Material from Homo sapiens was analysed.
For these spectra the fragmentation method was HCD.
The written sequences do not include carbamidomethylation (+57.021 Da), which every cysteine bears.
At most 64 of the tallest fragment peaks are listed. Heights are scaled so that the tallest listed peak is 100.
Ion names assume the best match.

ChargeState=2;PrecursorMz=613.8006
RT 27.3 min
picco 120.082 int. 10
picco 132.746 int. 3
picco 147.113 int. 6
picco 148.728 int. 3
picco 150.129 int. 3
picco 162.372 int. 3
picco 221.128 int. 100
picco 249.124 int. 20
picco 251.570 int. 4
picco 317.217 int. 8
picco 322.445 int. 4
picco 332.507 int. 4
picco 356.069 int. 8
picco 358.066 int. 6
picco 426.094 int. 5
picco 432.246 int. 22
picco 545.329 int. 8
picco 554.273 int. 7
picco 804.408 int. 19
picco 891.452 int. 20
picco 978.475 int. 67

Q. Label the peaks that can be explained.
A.
120.082 → imm F
147.113 → y1
221.128 → a2
249.124 → b2
317.217 → y3
432.246 → y4
545.329 → y5
554.273 → y11-H2O 2+
804.408 → y8
891.452 → y9
978.475 → y10

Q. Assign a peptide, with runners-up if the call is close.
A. TFSSGSDLN[+0.9840]AVK
Conf.: firm

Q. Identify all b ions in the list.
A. b2.

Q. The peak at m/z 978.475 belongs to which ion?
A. At m/z 978.475: y10, corresponding to the last 10 residues (SSGSDLNAVK), charge 1+.